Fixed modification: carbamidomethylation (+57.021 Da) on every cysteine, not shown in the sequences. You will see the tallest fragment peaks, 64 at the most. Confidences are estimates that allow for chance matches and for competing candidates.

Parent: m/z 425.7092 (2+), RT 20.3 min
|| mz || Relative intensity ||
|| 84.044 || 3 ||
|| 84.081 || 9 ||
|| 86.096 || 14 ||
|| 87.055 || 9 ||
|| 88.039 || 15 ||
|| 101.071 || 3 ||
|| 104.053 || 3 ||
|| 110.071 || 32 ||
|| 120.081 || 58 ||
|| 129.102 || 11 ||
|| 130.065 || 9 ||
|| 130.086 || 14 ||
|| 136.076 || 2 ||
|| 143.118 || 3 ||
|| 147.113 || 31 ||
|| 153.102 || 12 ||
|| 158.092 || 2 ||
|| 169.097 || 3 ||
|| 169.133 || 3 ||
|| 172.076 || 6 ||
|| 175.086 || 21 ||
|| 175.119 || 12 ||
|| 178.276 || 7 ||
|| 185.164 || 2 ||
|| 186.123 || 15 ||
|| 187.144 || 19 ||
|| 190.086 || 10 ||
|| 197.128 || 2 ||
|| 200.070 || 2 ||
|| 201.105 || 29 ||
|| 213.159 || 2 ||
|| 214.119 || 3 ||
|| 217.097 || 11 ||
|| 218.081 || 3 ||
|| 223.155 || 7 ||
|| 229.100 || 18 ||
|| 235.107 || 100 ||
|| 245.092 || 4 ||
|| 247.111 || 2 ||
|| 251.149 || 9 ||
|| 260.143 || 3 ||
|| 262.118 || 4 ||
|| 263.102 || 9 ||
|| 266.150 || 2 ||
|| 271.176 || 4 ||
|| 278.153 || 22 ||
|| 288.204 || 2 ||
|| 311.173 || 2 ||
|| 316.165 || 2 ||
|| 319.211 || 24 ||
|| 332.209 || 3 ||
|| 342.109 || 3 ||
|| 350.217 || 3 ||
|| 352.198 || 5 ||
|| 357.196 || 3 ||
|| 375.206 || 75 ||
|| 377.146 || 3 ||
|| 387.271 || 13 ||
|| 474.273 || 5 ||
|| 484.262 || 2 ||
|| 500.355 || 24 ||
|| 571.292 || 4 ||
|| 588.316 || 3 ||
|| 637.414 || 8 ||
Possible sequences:
  DFNVPMK - confident, 98%
Calculated mass: 849.4055 Da
Explained intensity: 61%
Bond coverage: 5 of 6
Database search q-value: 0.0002
Cleavage: one end was not made by the enzyme
Order taken from the database: D1-F2
Identified fragments:
K-NH3 immonium 84.081
N immonium 87.055
a1 88.039
M immonium 104.053
F immonium 120.081
y1-H2O 129.102
y1-NH3 130.086
y1 147.113
int. VP-CO 169.133
int. NV-CO 186.123
int. VP 197.128
int. PM-CO 201.105
int. NV 214.119
int. PM 229.100
a2 235.107
b2-H2O 245.092
y2-H2O 260.143
int. FN 262.118
b2 263.102
y2 278.153
int. NVP 311.173
y3-H2O 357.196
y3 375.206
b3 377.146
y4 474.273
y5-NH3 571.292
y5 588.316

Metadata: The sample was obtained from Homo sapiens. Sample details: material: conditioned medium; strain: leader subpopulation. The sample was digested using trypsin. Which instrument and fragmentation? Thermo Orbitrap Fusion Lumos Tribrid and HCD.